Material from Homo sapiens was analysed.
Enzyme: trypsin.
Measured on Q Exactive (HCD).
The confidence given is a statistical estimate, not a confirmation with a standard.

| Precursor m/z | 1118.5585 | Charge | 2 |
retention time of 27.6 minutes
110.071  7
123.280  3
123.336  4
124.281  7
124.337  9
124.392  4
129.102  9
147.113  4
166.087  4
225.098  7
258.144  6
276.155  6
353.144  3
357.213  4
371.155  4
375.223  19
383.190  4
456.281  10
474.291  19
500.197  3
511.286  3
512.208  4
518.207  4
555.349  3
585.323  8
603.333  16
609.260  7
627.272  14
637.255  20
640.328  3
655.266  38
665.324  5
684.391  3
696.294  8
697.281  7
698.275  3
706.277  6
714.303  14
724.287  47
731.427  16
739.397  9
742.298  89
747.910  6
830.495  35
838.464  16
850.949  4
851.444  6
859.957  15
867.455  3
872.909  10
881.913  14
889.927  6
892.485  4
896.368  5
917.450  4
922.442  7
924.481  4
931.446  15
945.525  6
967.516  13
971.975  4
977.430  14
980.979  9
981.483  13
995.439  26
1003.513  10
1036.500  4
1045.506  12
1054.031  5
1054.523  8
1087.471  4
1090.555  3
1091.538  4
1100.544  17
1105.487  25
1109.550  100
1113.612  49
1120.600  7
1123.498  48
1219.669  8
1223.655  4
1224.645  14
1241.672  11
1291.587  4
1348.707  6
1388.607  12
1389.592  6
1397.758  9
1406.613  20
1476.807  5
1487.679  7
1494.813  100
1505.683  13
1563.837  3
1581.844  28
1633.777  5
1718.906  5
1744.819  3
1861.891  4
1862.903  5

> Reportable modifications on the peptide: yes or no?
Modifications to report: none.

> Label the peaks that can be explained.
147.113 [y1 +K], 276.155 [y2 +E], 375.223 [y3 +V], 474.291 [y4 +V], 603.333 [y5 +E], 731.427 [y6 +K], 830.495 [y7 +V], 945.525 [y8 +D], 1113.612 [y10 +PA], 1241.672 [y11 +Q], 1397.758 [y13 +GV], 1494.813 [y14 +P], 747.910 [y14++], 1581.844 [y15 +S], 1718.906 [y16 +H], 859.957 [y16++], 924.481 [y17++ +E], 1003.513 [y19++ +GT], 1054.031 [y20++ +T], 518.207 [b5], 655.266 [b6 +H], 742.298 [b7 +S], 896.368 [b9 +PG], 995.439 [b10 +V], 1123.498 [b11 +Q], 1291.587 [b13 +PA], 1406.613 [b14 +D], 1505.683 [b15 +V], 1633.777 [b16 +K], 881.913 [b17++ +E], 1861.891 [b18 +V], 931.446 [b18++], 980.979 [b19++ +V], 1045.506 [b20++ +E], 129.102 [y1-H2O], 258.144 [y2-H2O], 357.213 [y3-H2O], 456.281 [y4-H2O], 585.323 [y5-H2O], 1223.655 [y11-H2O], 1224.645 [y11-NH3], 1476.807 [y14-H2O], 739.397 [y14-NH3++], 1563.837 [y15-H2O], 850.949 [y16-H2O++], 851.444 [y16-NH3++], 371.155 [b4-H2O], 500.197 [b5-H2O], 637.255 [b6-H2O], 724.287 [b7-H2O], 977.430 [b10-H2O], 1105.487 [b11-H2O], 1388.607 [b14-H2O], 1389.592 [b14-NH3], 1487.679 [b15-H2O], 1744.819 [b17-H2O], 872.909 [b17-H2O++], 922.442 [b18-H2O++], 971.975 [b19-H2O++], 1036.500 [b20-H2O++], 627.272 [a6], 714.303 [a7], 1109.550 [prec-H2O++], 225.098 [int(HS)], 383.190 [int(PADV)], 511.286 [int(PADVK)], 640.328 [int(PADVKE)], 110.071 [Imm-H], 981.483 [b19++ 13C], 1862.903 [b18 13C]

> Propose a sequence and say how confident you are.
  ETGTEHSPGVQPADVKEVVEK (confident, 99%)

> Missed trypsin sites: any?
1 (after K16).

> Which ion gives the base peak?
It is y14 at m/z 1494.813: the last 14 residues (PGVQPADVKEVVEK), charge 1+.

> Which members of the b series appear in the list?
b5, b6, b7, b9, b10, b11, b13, b14, b15, b16, b17, b18, b19 and b20.

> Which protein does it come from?
Mth938 domain-containing protein (AAMDC, Q9H7C9), residues 40 to 60.